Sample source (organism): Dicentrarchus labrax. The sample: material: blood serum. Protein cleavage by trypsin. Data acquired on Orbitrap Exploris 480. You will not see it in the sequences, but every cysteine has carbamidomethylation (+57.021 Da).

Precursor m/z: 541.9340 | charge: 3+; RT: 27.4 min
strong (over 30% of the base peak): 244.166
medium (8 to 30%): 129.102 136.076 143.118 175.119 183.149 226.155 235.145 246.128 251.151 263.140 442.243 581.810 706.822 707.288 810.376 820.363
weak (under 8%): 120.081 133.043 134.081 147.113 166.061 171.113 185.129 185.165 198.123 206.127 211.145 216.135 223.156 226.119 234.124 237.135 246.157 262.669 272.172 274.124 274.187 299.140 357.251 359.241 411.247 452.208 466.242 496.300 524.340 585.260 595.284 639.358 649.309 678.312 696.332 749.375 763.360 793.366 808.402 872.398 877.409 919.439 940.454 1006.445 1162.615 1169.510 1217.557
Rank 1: AVVHNYGDEDLHVR
Confidence: confident, 99%
Modifications: none | Error: +0.0 ppm | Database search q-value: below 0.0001 | Source protein: Complement component c3b, tandem duplicate 1 (LOC127354096, A0A8C4GSL5) | Protein positions: 968-981 | Protein's organism: Dicentrarchus labrax | Measured neutral mass: 1622.780 Da
Peak labels:
136.076,imm Y
175.119,y1
143.118,a2
411.247,y3
171.113,b2
206.127,y3++
940.454,y8
262.669,y4++
452.208,y11+++
639.358,y5
274.187,y2
1217.557,y10